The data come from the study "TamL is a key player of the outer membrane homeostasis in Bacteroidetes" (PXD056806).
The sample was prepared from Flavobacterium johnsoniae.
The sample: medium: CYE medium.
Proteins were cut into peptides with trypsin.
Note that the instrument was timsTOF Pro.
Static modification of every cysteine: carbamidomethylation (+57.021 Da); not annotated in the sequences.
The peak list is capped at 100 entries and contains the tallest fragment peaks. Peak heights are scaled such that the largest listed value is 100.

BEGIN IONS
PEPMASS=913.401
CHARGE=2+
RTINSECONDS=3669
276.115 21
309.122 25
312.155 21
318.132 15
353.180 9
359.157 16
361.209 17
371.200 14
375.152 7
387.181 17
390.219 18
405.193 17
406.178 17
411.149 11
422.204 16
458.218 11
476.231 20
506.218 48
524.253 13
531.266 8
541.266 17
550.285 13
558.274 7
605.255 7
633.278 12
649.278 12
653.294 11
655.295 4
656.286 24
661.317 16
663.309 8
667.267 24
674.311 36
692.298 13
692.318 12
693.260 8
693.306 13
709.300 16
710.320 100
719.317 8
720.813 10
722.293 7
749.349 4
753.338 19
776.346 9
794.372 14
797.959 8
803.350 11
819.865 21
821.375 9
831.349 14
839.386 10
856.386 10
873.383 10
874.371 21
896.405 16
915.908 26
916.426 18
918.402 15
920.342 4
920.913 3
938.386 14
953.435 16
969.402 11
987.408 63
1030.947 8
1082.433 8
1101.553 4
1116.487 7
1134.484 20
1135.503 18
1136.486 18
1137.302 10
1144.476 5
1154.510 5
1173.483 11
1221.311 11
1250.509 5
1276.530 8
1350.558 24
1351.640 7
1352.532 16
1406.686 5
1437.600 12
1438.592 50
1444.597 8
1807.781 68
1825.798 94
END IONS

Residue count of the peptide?
16 residues.

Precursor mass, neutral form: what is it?
The m/z less the proton mass (1.00728), all multiplied by 2, is 1824.787 Da.

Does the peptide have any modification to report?
No.

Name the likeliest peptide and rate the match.
STSISTDFNYGFSDER
Confidence: 99%
Could also be: n/a

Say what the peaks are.
y4+ (506.218); y5+ (653.294); y6+ (710.320); y7+ (873.383); y8+ (987.408); y9+ (1134.484); y11+ (1350.558); y12+ (1437.600); b3+ (276.115); b5+ (476.231); b7+ (692.318); b8+ (839.386); b9+ (953.435); b10+ (1116.487); b11+ (1173.483); y6-H2O+ (692.298); y8-H2O+ (969.402); y11-NH3++ (667.267); b4-H2O+ (371.200); b5-H2O+ (458.218); b7-H2O+ (674.311); b8-H2O+ (821.375); precursor+ (1825.798)